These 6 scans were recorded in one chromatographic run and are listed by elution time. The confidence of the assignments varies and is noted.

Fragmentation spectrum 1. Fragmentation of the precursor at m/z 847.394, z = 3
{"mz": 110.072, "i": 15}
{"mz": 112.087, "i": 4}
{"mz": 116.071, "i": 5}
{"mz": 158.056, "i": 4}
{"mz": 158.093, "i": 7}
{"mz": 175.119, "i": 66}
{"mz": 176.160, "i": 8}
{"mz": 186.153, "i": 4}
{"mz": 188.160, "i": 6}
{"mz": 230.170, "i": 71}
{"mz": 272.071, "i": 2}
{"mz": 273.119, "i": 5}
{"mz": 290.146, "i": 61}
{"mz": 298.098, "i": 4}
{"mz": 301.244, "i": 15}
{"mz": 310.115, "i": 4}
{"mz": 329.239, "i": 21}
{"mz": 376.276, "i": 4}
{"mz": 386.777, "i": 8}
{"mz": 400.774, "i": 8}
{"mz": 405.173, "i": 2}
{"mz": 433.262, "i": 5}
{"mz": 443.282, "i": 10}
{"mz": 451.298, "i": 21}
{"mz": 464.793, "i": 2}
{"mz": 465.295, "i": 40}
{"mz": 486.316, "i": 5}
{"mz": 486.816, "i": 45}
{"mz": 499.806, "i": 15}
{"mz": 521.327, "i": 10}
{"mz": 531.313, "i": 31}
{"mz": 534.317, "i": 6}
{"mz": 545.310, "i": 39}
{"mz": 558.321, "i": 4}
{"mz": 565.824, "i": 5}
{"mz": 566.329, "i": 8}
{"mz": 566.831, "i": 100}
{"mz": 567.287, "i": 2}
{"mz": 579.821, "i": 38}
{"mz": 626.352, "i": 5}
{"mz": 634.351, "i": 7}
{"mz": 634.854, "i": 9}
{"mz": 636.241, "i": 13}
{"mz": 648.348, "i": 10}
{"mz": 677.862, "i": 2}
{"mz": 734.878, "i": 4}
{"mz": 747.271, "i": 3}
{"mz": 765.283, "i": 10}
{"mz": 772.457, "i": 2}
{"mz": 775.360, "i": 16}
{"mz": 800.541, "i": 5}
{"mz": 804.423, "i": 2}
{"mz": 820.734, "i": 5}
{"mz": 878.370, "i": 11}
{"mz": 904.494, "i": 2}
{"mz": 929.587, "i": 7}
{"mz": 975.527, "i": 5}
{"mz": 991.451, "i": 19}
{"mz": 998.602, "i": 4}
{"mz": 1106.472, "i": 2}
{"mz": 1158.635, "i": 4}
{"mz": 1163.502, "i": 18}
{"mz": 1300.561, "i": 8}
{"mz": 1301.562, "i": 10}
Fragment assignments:
175.119: y1
290.146: y2
405.173: y3
636.241: y5
765.283: y6
878.370: y7
991.451: y8
1106.472: y9
1163.502: y10
1300.561: y11
329.239: b1
443.282: b2
800.541: b3
400.774: b3++
929.587: b4
465.295: b4++
545.310: b5++
775.360: b9++
158.093: y1-NH3
273.119: y2-NH3
310.115: y5-NH3++
747.271: y6-H2O
301.244: a1
110.072: imm. H
112.087: imm. R-NH3
230.170: intact tag
1301.562: y11 M+1
ID: (tmt)-VNK(tmt)EC(cam)C(triox)HGDLLEC(cam)ADDR, 0.90
Calculated mass: 2539.1507 Da | Share of listed intensity explained: 55% | Backbone bonds with an ion: 15 of 16 | Residues the ladder does not order: C13-A14

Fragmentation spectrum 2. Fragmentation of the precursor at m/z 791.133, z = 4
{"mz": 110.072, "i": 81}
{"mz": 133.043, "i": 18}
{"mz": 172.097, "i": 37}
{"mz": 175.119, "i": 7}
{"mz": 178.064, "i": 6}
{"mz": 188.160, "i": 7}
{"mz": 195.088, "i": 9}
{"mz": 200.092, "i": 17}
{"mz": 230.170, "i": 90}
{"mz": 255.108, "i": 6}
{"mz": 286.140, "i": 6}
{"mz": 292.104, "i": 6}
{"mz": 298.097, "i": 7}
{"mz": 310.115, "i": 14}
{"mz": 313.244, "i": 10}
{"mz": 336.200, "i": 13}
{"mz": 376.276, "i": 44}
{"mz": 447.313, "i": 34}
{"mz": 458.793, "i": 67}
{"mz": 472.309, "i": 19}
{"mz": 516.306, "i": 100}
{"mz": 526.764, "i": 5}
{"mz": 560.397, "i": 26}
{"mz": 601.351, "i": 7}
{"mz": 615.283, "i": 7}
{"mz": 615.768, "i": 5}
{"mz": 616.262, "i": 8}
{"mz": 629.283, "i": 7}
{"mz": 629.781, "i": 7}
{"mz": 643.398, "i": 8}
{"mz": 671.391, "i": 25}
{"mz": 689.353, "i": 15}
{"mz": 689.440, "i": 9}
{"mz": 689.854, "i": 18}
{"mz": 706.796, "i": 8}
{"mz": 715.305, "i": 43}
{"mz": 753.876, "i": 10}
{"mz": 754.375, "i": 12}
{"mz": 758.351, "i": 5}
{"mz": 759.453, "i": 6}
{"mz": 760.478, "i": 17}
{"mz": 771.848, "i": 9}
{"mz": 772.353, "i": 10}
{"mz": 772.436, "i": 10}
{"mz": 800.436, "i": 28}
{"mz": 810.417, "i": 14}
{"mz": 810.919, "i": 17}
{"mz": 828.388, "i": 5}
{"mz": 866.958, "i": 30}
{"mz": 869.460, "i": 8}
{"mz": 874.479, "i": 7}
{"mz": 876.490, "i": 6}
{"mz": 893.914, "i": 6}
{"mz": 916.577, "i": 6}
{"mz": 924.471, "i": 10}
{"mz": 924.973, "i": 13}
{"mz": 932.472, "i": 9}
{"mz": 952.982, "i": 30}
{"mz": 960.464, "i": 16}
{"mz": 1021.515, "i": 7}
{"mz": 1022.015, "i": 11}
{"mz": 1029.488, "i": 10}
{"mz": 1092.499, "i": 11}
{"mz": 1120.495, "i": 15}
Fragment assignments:
376.276: y1
447.313: y2
560.397: y3
689.440: y4
760.478: y5
916.577: y6
458.793: y6++
516.306: y7++
689.353: y10++
753.876: y11++
810.417: y12++
866.958: y13++
924.471: y14++
952.982: y15++
1021.515: y16++
671.391: b3
336.200: b3++
800.436: b4
960.464: b5
1120.495: b6
629.283: b7++
715.305: b9++
771.848: b10++
828.388: b11++
706.796: b9-NH3++
643.398: a3
772.436: a4
932.472: a5
1092.499: a6
195.088: int HG
286.140: int GDL
298.097: int C(cam)H
310.115: int HGD
110.072: imm. H
133.043: imm. C(cam)
230.170: intact tag
629.781: b7++ M+1
689.854: y10++ M+1
754.375: y11++ M+1
772.353: b10++ M+1
810.919: y12++ M+1
924.973: y14++ M+1
1022.015: y16++ M+1
ID: (tmt)-VNK(succ)EC(cam)C(cam)HGDLLEC(cam)ADDRAELAK(tmt), 0.90
Calculated mass: 3160.4993 Da | Share of listed intensity explained: 83% | Backbone bonds with an ion: 17 of 21 | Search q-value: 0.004 | Residues the ladder does not order: V1-K3, C13-D15

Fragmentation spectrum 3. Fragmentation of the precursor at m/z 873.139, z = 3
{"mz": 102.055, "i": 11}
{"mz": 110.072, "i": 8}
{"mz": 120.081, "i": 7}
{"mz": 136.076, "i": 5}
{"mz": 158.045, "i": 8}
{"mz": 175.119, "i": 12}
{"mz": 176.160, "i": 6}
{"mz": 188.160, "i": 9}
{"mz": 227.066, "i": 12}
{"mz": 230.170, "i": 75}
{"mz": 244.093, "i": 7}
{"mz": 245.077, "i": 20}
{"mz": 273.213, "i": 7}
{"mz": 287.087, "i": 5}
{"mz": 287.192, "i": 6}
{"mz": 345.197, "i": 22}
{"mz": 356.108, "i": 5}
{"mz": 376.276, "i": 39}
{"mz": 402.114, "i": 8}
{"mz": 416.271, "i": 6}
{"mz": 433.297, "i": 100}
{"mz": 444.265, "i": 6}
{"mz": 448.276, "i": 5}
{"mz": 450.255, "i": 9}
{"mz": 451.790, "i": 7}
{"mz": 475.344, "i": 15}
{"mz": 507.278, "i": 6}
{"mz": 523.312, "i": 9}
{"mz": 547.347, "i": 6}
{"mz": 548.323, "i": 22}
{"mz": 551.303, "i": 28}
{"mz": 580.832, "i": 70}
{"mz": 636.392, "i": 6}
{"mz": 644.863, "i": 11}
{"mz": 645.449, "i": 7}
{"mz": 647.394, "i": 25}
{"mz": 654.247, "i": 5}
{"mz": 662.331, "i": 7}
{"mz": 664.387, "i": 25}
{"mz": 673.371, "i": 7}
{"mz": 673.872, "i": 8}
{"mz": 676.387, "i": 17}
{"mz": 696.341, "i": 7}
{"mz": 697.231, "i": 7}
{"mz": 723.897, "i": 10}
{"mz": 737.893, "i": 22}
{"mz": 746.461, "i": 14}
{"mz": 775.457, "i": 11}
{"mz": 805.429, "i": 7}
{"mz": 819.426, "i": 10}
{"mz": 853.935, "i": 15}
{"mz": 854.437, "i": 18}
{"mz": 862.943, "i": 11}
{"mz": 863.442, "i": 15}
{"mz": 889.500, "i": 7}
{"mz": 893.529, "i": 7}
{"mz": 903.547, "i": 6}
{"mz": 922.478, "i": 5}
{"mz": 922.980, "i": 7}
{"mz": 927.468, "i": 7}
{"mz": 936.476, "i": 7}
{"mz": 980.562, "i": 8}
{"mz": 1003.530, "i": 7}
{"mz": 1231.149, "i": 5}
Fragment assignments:
376.276: y1
433.297: y2
548.323: y3
647.394: y4
746.461: y5
893.529: y6
980.562: y7
345.197: b1
444.265: b2
451.790: b4++
580.832: b6++
644.863: b7++
673.371: b8++
737.893: b9++
819.426: b10++
862.943: b11++
936.476: b12++
853.935: b11-H2O++
927.468: b12-H2O++
416.271: a2
244.093: int DQ
102.055: imm. E
120.081: imm. F
136.076: imm. Y
230.170: intact tag
673.872: b8++ M+1
854.437: b11-H2O++ M+1
863.442: b11++ M+1
ID: (tmt)-DVTK(tmt)E(me)DQGEYSFVVDGK(tmt), 0.80; (tmt)-DVTK(tmt)ED(me)QGEYSFVVDGK(tmt), 0.05
Localization is not certain.

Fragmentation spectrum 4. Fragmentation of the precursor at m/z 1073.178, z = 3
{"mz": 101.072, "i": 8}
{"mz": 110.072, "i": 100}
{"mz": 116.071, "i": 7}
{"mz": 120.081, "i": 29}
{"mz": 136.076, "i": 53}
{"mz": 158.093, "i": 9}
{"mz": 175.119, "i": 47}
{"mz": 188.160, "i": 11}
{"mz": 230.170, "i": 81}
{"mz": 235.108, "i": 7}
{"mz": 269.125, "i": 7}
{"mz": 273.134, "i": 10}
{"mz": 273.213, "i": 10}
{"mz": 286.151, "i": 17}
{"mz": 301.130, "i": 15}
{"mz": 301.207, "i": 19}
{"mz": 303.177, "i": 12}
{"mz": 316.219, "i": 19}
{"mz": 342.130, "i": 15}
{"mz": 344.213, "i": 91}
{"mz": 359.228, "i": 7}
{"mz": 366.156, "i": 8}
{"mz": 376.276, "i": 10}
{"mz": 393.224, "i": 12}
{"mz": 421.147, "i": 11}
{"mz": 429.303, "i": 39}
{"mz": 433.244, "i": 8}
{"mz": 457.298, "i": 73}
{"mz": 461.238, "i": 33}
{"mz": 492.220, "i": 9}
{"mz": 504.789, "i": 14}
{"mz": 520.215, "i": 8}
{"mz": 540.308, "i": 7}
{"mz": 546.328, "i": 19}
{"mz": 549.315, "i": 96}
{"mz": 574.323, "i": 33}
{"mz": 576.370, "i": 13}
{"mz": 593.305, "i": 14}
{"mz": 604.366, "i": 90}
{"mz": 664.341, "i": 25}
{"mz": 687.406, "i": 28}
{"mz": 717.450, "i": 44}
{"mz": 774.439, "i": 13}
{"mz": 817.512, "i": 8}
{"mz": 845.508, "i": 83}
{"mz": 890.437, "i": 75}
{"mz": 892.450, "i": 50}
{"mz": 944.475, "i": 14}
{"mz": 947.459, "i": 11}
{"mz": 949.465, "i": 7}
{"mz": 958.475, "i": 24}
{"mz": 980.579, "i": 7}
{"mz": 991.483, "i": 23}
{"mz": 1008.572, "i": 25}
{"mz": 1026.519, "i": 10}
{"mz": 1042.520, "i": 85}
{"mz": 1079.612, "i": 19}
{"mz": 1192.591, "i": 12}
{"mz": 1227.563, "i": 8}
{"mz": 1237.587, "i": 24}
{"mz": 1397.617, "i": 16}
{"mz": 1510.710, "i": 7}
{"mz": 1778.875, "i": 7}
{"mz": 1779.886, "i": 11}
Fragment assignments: none
ID: no reliable match

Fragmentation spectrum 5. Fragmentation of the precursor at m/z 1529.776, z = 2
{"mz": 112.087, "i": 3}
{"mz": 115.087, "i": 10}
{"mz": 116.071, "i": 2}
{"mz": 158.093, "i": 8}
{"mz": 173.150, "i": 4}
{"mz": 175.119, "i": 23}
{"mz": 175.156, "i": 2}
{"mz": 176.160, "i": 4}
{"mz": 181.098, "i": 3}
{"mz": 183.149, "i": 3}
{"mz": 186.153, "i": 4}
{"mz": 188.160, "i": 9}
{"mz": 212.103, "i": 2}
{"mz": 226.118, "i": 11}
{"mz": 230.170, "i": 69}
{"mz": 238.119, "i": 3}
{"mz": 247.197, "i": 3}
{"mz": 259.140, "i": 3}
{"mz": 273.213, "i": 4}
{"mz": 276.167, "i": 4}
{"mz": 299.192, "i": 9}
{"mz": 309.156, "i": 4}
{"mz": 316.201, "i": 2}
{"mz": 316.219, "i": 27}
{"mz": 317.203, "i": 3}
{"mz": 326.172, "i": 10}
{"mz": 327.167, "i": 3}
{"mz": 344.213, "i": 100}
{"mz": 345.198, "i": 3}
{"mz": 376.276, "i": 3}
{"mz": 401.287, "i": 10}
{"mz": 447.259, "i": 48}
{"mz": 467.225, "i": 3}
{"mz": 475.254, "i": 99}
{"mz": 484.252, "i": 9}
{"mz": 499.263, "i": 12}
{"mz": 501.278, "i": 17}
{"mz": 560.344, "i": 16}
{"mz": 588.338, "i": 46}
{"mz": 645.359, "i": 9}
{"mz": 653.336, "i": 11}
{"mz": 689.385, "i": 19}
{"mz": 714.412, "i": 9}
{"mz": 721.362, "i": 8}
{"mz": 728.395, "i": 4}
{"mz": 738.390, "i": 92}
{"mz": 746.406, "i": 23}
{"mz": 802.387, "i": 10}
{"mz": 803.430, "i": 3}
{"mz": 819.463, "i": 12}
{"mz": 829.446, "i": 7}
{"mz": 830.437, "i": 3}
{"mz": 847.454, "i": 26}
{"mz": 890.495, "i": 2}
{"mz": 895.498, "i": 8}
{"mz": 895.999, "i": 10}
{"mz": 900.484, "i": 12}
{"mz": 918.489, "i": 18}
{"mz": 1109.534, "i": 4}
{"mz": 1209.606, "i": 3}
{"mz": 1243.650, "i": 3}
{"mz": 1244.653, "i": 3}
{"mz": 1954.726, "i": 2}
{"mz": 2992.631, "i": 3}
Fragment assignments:
175.119: y1
276.167: y2
501.278: y4
802.387: y7
344.213: b1
475.254: b2
588.338: b3
689.385: b4
746.406: b5
847.454: b6
918.489: b7
1243.650: b10
158.093: y1-NH3
259.140: y2-NH3
484.252: y4-NH3
738.390: y7-CH4SO
1109.534: y11-CH4SO
728.395: b5-H2O
829.446: b6-H2O
900.484: b7-H2O
316.219: a1
447.259: a2
560.344: a3
819.463: a6
890.495: a7
226.118: int PQ
309.156: int PQT-H2O
326.172: int PLD
327.167: int PQT
112.087: imm. R-NH3
230.170: intact tag
1244.653: b10 M+1
ID: (tmt)-NMITGTAPLDGC(cam)ILVVAANDGPM(ox)PQTR with an M+1 precursor, 0.70; (tmt)-NMITGTAPLDGC(cam)ILVVAANDGP(ox)MPQTR with an M+1 precursor, 0.15
Localization is not certain.

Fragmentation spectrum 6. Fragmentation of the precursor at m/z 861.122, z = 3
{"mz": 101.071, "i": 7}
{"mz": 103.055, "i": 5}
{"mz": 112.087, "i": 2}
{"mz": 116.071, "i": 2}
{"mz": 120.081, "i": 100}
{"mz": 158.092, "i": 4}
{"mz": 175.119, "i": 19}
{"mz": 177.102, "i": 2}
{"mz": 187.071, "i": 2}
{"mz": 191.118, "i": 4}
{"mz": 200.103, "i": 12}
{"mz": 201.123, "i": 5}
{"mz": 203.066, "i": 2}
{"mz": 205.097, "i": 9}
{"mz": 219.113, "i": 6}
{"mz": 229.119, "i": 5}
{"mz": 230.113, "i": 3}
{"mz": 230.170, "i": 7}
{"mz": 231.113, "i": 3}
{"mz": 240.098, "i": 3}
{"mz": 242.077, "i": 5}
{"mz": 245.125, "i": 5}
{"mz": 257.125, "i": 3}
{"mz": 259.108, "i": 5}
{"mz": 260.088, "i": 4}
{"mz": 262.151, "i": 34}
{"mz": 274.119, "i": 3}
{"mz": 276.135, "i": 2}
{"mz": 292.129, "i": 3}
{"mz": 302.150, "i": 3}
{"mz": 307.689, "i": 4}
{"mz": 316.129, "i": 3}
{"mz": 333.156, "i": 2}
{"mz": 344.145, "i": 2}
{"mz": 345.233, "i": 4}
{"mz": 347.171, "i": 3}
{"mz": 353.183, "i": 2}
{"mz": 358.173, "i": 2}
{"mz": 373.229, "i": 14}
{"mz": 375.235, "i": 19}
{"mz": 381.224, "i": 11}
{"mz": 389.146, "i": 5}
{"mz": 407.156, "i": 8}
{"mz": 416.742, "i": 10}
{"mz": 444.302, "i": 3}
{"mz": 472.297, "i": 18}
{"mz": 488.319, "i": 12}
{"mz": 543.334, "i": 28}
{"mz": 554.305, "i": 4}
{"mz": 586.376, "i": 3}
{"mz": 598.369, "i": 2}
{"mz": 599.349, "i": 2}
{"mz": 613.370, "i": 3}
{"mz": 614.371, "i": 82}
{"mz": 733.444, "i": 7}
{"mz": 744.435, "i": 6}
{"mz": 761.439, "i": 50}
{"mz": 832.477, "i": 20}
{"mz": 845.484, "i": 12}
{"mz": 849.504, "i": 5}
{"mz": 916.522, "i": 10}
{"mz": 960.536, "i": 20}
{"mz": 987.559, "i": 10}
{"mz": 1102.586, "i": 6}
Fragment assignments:
175.119: y1
262.151: y2
375.235: y3
488.319: y4
744.435: y6
845.484: y7
916.522: y8
987.559: y9
1102.586: y10
373.229: b1
472.297: b2
543.334: b3
614.371: b4
761.439: b5
832.477: b6
960.536: b7
158.092: y1-NH3
245.125: y2-NH3
598.369: y5-H2O
599.349: y5-NH3
345.233: a1
444.302: a2
586.376: a4
733.444: a5
177.102: int FG-CO
187.071: int DA
191.118: int AF-CO
200.103: int AQ
201.123: int LS
203.066: int SD
205.097: int FG
219.113: int AF
229.119: int DL
230.113: int TQ
242.077: int GSD-H2O
257.125: int QQ
260.088: int GSD
274.119: int FGS-H2O
276.135: int QF
292.129: int FGS
333.156: int QFG
344.145: int DLD
347.171: int FAQ
358.173: int TQQ
407.156: int FGSD
101.071: imm. Q
112.087: imm. R-NH3
120.081: imm. F
230.170: intact tag
ID: (tmt)-E(me)VAAFAQFGSDLDAATQQLLSR, 0.90
Calculated mass: 2580.3387 Da | Share of listed intensity explained: 90% | Backbone bonds with an ion: 16 of 21 | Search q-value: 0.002 | Residues the ladder does not order: F8-L12

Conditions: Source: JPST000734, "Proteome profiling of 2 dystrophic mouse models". Sampled organism(s): Mus musculus. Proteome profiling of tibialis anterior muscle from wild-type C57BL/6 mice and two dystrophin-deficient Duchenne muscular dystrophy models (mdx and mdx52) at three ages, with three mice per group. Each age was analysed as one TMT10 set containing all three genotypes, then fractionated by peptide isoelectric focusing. Enzyme used for proteolysis: trypsin. Measured on Q Exactive (HCD).